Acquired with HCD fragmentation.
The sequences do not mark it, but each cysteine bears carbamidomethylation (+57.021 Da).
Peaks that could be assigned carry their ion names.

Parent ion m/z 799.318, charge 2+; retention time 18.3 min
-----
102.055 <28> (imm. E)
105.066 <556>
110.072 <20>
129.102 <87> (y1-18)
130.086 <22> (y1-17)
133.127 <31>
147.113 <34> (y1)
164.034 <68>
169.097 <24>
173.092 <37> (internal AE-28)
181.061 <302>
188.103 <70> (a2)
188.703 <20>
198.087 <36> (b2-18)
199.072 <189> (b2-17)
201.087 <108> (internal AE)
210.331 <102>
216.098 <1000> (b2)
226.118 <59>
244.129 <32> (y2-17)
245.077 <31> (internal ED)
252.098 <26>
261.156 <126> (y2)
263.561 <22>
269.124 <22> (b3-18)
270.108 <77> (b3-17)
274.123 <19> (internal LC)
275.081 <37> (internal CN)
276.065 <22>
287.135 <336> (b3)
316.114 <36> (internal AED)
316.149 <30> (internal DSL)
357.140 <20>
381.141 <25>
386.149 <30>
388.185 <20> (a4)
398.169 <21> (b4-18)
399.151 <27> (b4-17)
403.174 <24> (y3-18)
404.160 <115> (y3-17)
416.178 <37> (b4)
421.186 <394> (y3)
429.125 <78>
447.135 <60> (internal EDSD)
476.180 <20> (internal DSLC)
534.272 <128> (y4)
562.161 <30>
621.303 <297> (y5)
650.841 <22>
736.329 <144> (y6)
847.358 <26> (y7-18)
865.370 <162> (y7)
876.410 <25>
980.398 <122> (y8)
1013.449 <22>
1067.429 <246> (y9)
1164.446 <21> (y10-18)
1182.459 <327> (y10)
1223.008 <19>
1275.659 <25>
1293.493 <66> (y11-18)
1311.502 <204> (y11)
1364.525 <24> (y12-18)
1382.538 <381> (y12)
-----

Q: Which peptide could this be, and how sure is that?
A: SQAEDSDEDSLCNK [99%]

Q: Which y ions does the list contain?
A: y1, y2, y3, y4, y5, y6, y7, y8, y9, y10, y11 and y12.